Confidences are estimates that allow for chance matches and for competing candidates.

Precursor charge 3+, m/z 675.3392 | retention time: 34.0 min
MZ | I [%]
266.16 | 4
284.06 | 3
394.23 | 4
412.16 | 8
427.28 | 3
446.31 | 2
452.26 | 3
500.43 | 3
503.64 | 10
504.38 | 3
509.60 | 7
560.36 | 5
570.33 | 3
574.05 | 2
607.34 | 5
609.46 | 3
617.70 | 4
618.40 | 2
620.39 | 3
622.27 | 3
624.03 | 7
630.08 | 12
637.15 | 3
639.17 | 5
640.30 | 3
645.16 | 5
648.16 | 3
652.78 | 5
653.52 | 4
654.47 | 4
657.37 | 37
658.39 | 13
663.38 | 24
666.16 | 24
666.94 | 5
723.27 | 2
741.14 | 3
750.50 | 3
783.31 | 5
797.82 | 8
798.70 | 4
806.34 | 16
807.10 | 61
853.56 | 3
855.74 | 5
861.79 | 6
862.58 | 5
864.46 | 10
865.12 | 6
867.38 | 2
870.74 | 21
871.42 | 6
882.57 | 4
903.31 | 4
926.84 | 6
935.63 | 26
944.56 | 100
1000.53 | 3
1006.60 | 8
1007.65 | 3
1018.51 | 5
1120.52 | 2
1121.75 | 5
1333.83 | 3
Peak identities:
y2-H2O 266.16
y2 284.06
b3-H2O 394.23
b3 412.16
y8++ 503.64
y15+++ 630.08
a5 663.38
y6 783.31
b13++ 806.34
y13++ 807.10
y14++ 864.46
b14++ 870.74
b15++ or y15-H2O++ 935.63
y15++ 944.56
b8-H2O 1000.53
y8 1006.60
y8 isotope 1007.65
b8 1018.51
y9 1121.75
y11 1333.83
Top candidate: K[Label:13C(6)15N(2)]C[Carbamidomethyl]DIR[Label:13C(6)15N(4)]PDDSK[Label:13C(6)15N(2)]EQLEEK[Label:13C(6)15N(2)] (0.99)
Mass error: -1.2 ppm
From protein: Phosphoribosylglycinamide formyltransferase (purN, A0A0H3KC25)
Residues: 155-170

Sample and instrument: The sample was sourced from Staphylococcus aureus subsp. aureus str. Newman. Proteins were digested with trypsin. Fragmentation was carried out by CID. Fragment m/z values are accurate only to about 0.5.